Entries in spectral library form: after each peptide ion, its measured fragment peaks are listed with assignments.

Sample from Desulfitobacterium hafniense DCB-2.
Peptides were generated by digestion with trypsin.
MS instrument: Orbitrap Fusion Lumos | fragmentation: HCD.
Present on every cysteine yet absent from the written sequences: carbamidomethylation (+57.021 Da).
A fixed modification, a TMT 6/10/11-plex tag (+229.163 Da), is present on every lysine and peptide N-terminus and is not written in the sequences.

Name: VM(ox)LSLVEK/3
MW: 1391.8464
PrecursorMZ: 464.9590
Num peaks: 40
185.166 5
201.124 6 internal LS
230.171 35 whole tag
238.642 17
244.159 4 y_2-H2O^2
249.188 6
297.696 10
301.209 11
301.245 11 a_1
306.701 8
315.698 5
329.241 42 b_1
329.695 17
338.701 9
376.278 63 y_1
412.278 13 b_2-CH4SO
414.294 7
431.321 4
437.282 5
476.277 65 b_2
487.311 13 y_2-H2O
505.322 100 y_2
525.363 9 b_3-CH4SO
542.354 6
559.333 8
561.367 11 a_3
584.401 5
589.362 23 b_3
594.385 13
604.390 44 y_3
612.395 24 b_4-CH4SO
648.398 7 a_4
658.383 24 b_4-H2O
676.394 44 b_4
697.485 6
717.475 11 y_4
725.480 6 b_5-CH4SO
761.483 9 a_5
771.468 5 b_5-H2O
789.479 16 b_5
How sure: very high

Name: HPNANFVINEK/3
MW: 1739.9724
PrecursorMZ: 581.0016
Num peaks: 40
110.072 41 H immonium
116.071 6
120.081 51 F immonium
136.076 6
146.082 6
173.150 8
212.104 11 internal PN
230.171 77 whole tag
267.157 6
275.670 9
283.142 8 internal PNA
289.668 48 b_3^2
325.187 55 b_4^2
339.236 18 a_1
351.184 7
359.697 21
367.231 89 b_1
368.211 22
373.695 13 b_5-NH3^2
376.278 46 y_1
382.208 100 b_5^2
397.185 10 internal PNAN
433.233 16
441.745 23
455.743 42 b_6^2
482.767 7
487.311 12 y_2-H2O
505.321 33 y_2
578.328 12 b_3
602.339 11 y_3-NH3
619.365 76 y_3
630.333 14
649.366 12 b_4
715.422 7 y_4-NH3
732.449 68 y_4
763.408 44 b_5
831.517 11 y_5
882.483 10 a_6
910.478 23 b_6
1010.552 12
How sure: very high

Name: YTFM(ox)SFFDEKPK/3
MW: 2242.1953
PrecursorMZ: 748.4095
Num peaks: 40
120.081 9 F immonium
178.250 15
178.257 7
186.088 7
188.161 7
216.099 7
230.171 100 whole tag
331.220 8
359.215 13
365.241 14 a_1
373.700 8
376.278 13 y_1
393.236 15 b_1
450.737 12
457.300 6
459.743 6
473.331 35 y_2
480.321 16 y_4^2
494.284 12 b_2
514.322 27
573.307 9
613.358 17 a_3
615.370 24
618.333 7
641.352 9 b_3
675.354 18
686.407 19
724.392 6 b_4-CH4SO
727.077 19 precursor-CH4SO^3
746.392 26
817.429 21
856.513 12
900.467 8
918.478 13
1011.048 7
1011.548 17
1014.508 7
1032.520 43
1145.605 14
1220.586 11 b_8-CH4SO
How sure: very high

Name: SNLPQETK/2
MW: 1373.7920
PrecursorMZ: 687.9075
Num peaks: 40
173.150 6
176.160 8
178.249 9
178.256 13
186.154 6
188.160 8
221.096 25
230.171 100 whole tag
230.177 6
317.204 14 b_1
374.226 7
376.278 23 y_1
398.299 6
402.220 8
403.253 9 a_2
426.294 16
428.237 10
431.248 43 b_2
463.310 6
477.326 19 y_2
491.284 6
516.337 39 a_3
544.332 31 b_3
606.368 12 y_3
624.394 18
649.393 6
655.365 8
655.866 83
674.353 7
734.425 6 y_4
831.480 60 y_5
882.488 6
883.493 11
898.487 7 b_6
998.524 6
1152.598 20
1155.604 20
1216.680 18
1217.678 24
1220.683 13
How sure: very high

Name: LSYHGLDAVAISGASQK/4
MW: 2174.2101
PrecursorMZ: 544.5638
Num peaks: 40
110.072 26 H immonium
145.062 4 internal SG
216.099 6 internal SQ
230.172 12 whole tag
244.159 4 y_2-NH3^2
286.141 4 internal GLD
299.697 6
313.695 16
343.257 4 b_1
351.713 4
365.711 16 b_4^2
376.278 41 y_1
394.221 32 b_5^2
420.744 21
430.289 7 b_2
436.766 6
450.764 10 b_6^2
462.262 16
487.311 14 y_2-NH3
489.323 16
504.338 19 y_2
507.776 4
508.278 100 b_7^2
529.799 8
565.358 5 a_3
570.328 4
579.333 16
591.370 27 y_3
593.330 22 b_9^2
593.356 15 b_3
593.832 23 b_9^2 iso1
598.388 4
626.383 18
628.849 25 b_10^2
662.408 4 y_4
719.430 7 y_5
730.413 8 b_4
787.435 4 b_5
788.446 5 y_6-H2O
806.462 9 y_6
How sure: very high

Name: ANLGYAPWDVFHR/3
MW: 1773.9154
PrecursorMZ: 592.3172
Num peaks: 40
110.072 11 H immonium
125.072 11
133.087 10
136.077 78 Y immonium
156.078 6
158.094 6 y_1-NH3
159.093 5 W immonium
175.120 33 y_1
178.249 18
178.256 15
230.172 11 whole tag
252.147 5
256.146 16 internal PW-CO
284.141 9 internal PW
285.136 5 internal FH
295.153 11 y_2-NH3
301.210 9 b_1
302.116 5 internal WD
312.180 7 y_2
399.169 13 internal PWD
413.883 5
415.253 42 b_2
459.250 12 y_3
498.238 6 internal PWDV
500.344 11 a_3
528.339 21 b_3
558.319 35 y_4
585.360 100 b_4
656.318 5 y_5-NH3
673.346 33 y_5
720.430 34 a_5
748.425 54 b_5
791.465 7 a_6
819.461 22 b_6
859.426 26 y_6
956.479 32 y_7
957.482 33 y_7 iso1
1562.206 5
1761.807 5
1763.389 5
How sure: very high